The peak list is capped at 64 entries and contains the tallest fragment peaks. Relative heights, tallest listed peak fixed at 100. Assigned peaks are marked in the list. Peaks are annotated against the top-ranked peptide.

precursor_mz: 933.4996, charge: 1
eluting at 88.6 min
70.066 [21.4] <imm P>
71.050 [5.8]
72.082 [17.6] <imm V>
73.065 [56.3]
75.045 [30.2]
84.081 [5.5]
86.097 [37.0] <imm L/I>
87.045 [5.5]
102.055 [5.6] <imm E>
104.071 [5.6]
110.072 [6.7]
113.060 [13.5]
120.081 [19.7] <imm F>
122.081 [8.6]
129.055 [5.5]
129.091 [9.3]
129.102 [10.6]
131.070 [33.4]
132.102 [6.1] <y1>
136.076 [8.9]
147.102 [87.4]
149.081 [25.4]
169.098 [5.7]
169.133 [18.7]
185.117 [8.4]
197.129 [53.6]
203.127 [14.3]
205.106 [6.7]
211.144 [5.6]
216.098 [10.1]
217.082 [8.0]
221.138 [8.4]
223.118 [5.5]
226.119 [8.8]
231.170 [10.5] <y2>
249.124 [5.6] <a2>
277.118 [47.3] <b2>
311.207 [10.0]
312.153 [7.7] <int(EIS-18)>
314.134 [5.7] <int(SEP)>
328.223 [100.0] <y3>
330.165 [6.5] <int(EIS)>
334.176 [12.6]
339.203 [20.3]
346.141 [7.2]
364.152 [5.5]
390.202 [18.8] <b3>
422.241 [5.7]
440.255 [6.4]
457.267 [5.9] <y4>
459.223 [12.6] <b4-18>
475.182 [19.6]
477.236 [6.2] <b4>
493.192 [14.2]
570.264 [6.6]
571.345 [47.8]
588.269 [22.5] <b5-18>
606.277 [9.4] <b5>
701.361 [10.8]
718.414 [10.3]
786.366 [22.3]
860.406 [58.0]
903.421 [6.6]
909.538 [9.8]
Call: FEISEPVI 90%
Molecular formula: C44H68N8O14
Explained intensity: 33%
Bonds covered: 6 of 7
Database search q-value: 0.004
Protein match: Non-structural maintenance of chromosomes element 4 homolog A (NSMCE4A, Q9NXX6)
Protein's organism: Homo sapiens

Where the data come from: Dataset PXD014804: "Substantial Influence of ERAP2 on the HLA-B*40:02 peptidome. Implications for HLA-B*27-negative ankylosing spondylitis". Species: Homo sapiens. Conditions of this sample: strain: HMy2.C1R transfected with HLA-B*40:02; material: B lymphoblastoid cells; extract: HLA class I-bound peptides (W6/32 immunoaffinity, acid elution). The samples were not digested with a protease. Measured on Q Exactive (HCD).